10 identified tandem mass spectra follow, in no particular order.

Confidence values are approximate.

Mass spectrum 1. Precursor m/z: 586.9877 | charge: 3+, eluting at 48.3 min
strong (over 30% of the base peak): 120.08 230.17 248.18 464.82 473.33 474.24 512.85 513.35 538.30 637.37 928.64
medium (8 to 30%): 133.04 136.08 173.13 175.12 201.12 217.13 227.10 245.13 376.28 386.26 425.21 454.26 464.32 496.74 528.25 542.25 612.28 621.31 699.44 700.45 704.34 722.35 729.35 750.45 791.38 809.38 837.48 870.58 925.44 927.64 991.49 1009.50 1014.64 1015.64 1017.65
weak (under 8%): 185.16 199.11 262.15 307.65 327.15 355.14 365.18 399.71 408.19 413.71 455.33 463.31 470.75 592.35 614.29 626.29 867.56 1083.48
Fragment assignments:
175.12 y1 +R
262.15 y2 +S
425.21 y3 +Y
538.30 y4 +L
637.37 y5 +V
750.45 y6 +L
837.48 y7 +S
474.24 b2 +[+229.1629]-ED
621.31 b3 +F
722.35 b4 +T
809.38 b5 +S
1009.50 b7 +LS
245.13 y2-NH3
408.19 y3-NH3
704.34 b4-H2O
791.38 b5-H2O
991.49 b7-H2O
120.08 imm(F)
136.08 imm(Y)
230.17 tag ion
Leading candidate: [+229.1629]-EDFTSLSLVLYSR
Certainty: 99%
Close rivals: none close

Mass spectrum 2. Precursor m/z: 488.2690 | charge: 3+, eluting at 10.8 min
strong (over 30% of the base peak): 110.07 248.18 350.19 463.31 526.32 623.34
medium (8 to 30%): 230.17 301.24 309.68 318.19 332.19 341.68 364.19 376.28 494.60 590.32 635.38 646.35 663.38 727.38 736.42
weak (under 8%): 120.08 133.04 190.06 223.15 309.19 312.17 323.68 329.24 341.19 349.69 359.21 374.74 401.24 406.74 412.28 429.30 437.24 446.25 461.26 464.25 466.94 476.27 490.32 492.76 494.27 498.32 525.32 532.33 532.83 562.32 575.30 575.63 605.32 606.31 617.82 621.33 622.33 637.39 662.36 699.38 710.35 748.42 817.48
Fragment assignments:
376.28 y1 +K[+229.1629]
463.31 y2 +S
623.34 y3 +C[+57.0215]
312.17 y3 2+
736.42 y4 +I
437.24 y5 2+ +H
494.27 y6 2+ +N
329.24 b1 +[+229.1629]-V
476.27 b2 +M[+15.9949]
590.32 b3 +N
727.38 b4 +H
364.19 b4 2+
223.15 y2-H2O 2+
605.32 y3-H2O
606.31 y3-NH3
412.28 b2-CH4SO
526.32 b3-CH4SO
663.38 b4-CH4SO
710.35 b4-NH3
301.24 a1
562.32 a3
699.38 a4
466.94 precursor-CH4SO 3+
110.07 imm(H)
133.04 imm(C(cam))
230.17 tag ion
Leading candidate: [+229.1629]-VM[+15.9949]NHIC[+57.0215]SK[+229.1629]
Certainty: 99%
Close rivals: none close

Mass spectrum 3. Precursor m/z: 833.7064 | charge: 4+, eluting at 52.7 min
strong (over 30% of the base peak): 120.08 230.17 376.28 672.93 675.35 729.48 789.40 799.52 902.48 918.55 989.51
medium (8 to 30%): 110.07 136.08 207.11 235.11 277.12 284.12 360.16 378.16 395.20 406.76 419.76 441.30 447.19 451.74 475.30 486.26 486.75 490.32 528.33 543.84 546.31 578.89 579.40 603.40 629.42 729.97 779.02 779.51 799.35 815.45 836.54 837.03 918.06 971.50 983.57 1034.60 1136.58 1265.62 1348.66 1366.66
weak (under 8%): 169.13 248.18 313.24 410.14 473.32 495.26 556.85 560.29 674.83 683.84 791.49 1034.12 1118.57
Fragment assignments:
376.28 y1 +K[+229.1629]
490.32 y2 +N
603.40 y3 +L
799.52 y5 +PV
578.89 y6 2+ +K[+229.1629]
629.42 y7 2+ +T
672.93 y8 2+ +S
729.48 y9 2+ +L
779.02 y10 2+ +V
836.54 y11 2+ +D
918.06 y12 2+ +Y
983.57 y13 2+ +M
1034.12 y14 2+ +T
546.31 b3 +[+229.1629]-TSQ
675.35 b4 +E
789.40 b5 +N
902.48 b6 +I
989.51 b7 +S
1136.58 b8 +F
1265.62 b9 +E
1366.66 b10 +T
971.50 b7-H2O
1118.57 b8-H2O
1348.66 b10-H2O
207.11 SF-CO internal
235.11 SF internal
277.12 FE internal
360.16 FET-H2O internal
378.16 FET internal
410.14 MYD internal
120.08 imm(F)
136.08 imm(Y)
230.17 tag ion
918.55 y12 2+ iso1
Leading candidate: [+229.1629]-TSQENISFETMYDVLSTK[+229.1629]PVLNK[+229.1629]
Certainty: 99%
Close rivals: none close

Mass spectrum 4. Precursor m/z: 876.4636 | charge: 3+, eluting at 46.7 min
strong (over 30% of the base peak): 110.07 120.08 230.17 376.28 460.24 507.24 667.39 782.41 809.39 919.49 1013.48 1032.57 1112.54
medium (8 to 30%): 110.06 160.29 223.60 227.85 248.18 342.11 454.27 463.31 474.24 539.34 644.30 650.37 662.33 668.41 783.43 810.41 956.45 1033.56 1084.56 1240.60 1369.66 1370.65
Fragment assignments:
376.28 y1 +K[+229.1629]
539.34 y2 +Y
667.39 y3 +Q
782.41 y4 +D
919.49 y5 +H
460.24 y5 2+
1032.57 y6 +I
474.24 b2 +[+229.1629]-ED
662.33 b4 +TS
809.39 b5 +F
956.45 b6 +F
1013.48 b7 +G
1112.54 b8 +V
1240.60 b9 +Q
1369.66 b10 +E
650.37 y3-NH3
644.30 b4-H2O
1084.56 a8
110.07 imm(H)
120.08 imm(F)
230.17 tag ion
Leading candidate: [+229.1629]-EDTSFFGVQEIIIHDQYK[+229.1629]
Certainty: 99%
Close rivals: none close

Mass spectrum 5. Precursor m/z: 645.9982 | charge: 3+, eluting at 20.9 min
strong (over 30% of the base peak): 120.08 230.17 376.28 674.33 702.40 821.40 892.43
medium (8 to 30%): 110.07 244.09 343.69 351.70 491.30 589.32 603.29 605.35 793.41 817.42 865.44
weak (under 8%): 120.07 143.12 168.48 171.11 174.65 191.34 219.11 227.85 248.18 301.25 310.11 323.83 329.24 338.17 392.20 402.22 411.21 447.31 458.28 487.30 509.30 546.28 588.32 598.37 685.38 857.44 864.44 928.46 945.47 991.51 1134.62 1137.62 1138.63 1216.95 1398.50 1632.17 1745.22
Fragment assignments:
376.28 y1 +K[+229.1629]
491.30 y2 +D
605.35 y3 +N
702.40 y4 +P
351.70 y4 2+
817.42 y5 +D
945.47 y6 +Q
402.22 b2 +[+229.1629]-GD
546.28 b4 +SG
603.29 b5 +G
674.33 b6 +A
821.40 b7 +F
892.43 b8 +A
991.51 b9 +V
588.32 y3-NH3
685.38 y4-NH3
928.46 y6-NH3
793.41 a7
864.44 a8
143.12 AV-CO internal
171.11 AV internal
219.11 AF internal
244.09 QD internal
120.08 imm(F)
230.17 tag ion
Leading candidate: [+229.1629]-GDSGGAFAVQDPNDK[+229.1629]
Certainty: 99%
Close rivals: none close

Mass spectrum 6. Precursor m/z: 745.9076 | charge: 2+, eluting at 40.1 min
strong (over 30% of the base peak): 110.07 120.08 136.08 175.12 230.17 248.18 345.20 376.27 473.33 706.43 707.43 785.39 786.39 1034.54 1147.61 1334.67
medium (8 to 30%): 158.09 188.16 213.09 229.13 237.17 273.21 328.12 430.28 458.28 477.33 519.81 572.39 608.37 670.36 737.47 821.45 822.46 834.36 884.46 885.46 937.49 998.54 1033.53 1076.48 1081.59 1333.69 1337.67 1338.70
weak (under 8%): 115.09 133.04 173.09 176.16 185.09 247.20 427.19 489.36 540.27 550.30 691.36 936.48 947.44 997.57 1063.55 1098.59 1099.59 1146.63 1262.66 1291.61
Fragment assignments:
175.12 y1 +R
706.43 y6
821.45 y7 +D
936.48 y8 +D
1033.53 y9 +P
1146.63 y10 +L
345.20 b1 +[+229.1629]-D
458.28 b2 +L
670.36 b4 +PD
785.39 b5 +D
884.46 b6 +V
1098.59 b8 +IT
158.09 y1-NH3
229.13 y2-NH3
430.28 a2
328.12 PDD internal
540.27 PDDVI internal
120.08 imm(F)
230.17 tag ion
1099.59 b8 iso1
Leading candidate: [+229.1629]-DLPDDVITFAR
Certainty: 99%
Close rivals: none close

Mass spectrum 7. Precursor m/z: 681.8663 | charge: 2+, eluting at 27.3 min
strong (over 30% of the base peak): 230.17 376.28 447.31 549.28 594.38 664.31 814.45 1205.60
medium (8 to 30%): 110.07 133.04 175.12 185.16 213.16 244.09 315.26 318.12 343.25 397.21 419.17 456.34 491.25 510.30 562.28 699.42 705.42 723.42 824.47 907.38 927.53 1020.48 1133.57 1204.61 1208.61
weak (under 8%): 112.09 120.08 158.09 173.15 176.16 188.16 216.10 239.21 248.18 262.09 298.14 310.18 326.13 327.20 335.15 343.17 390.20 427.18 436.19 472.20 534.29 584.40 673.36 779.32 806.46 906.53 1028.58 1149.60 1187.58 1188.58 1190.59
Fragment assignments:
175.12 y1 +R
335.15 y2 +C[+57.0215]
436.19 y3 +T
549.28 y4 +L
664.31 y5 +D
907.38 y7 +QD
1020.48 y8 +L
343.25 b1 +[+229.1629]-I
456.34 b2 +L
584.40 b3 +Q
699.42 b4 +D
814.45 b5 +D
927.53 b6 +L
1028.58 b7 +T
158.09 y1-NH3
318.12 y2-NH3
419.17 y3-NH3
315.26 a1
472.20 LQDD internal
112.09 imm(R-NH3)
133.04 imm(C(cam))
230.17 tag ion
Leading candidate: [+229.1629]-ILQDDLTC[+57.0215]R
Certainty: 99%
Close rivals: none close

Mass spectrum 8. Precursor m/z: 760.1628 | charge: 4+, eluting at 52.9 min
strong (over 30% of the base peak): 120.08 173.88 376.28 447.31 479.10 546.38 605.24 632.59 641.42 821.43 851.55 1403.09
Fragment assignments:
376.28 y1 +K[+229.1629]
447.31 y2 +A
546.38 y3 +V
821.43 y5 +DC[+57.0215]
641.42 b4
851.55 b6 +PL
120.08 imm(F)
Leading candidate: [+229.1629]-AQLVPLPPSTYVEFTVSGTDC[+57.0215]VAK[+229.1629]
Certainty: 90%
Close rivals: none close

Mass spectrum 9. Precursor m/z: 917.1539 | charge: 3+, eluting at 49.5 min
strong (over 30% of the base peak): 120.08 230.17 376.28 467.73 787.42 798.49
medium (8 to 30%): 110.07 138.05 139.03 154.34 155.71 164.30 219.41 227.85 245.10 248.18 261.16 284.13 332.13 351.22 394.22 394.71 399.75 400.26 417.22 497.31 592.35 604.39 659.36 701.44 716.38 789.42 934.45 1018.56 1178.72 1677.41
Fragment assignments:
376.28 y1 +K[+229.1629]
604.39 y3 +EV
701.44 y4 +P
351.22 y4 2+
798.49 y5 +P
399.75 y5 2+
659.36 b5
716.38 b6 +G
787.42 b7 +A
934.45 b8 +M[+15.9949]
245.10 PM[+15.9949] internal
261.16 FL internal
332.13 PM[+15.9949]S internal
120.08 imm(F)
230.17 tag ion
Leading candidate: [+229.1629]-GTEAAGAM[+15.9949]FLEAIPM[+15.9949]SIPPEVK[+229.1629]
Certainty: 90%
Close rivals: none close

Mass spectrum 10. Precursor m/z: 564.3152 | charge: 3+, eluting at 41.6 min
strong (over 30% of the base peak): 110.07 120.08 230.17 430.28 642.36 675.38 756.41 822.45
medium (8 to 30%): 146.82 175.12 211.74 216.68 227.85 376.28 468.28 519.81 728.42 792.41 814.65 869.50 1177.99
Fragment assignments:
175.12 y1 +R
675.38 y7
822.45 y8 +F
468.28 y9 2+ +I
430.28 b2 +[+229.1629]-SL
642.36 b4 +PD
756.41 b5 +N
869.50 b6 +I
728.42 a5
120.08 imm(F)
230.17 tag ion
Leading candidate: [+229.1629]-SLPDNIFGGTALTR
Certainty: 90%
Close rivals: none close

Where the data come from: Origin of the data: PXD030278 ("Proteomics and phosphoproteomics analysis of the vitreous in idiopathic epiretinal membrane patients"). Organism(s): Homo sapiens. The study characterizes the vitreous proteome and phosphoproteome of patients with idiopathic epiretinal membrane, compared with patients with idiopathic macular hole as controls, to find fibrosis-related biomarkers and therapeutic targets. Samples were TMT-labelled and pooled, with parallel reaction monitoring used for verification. Vitreous lysed with protease and phosphatase inhibitors, acetone-precipitated, trypsin-digested, TMT-labelled, high-pH RP fractionated into 9 fractions, IMAC phosphopeptide enrichment; nanoLC-MS/MS on Orbitrap Exploris 480 with FAIMS, DDA HCD. Sample details: material: vitreous humor. The digestion used trypsin. Instrument: Orbitrap Exploris 480 (fragmentation by HCD).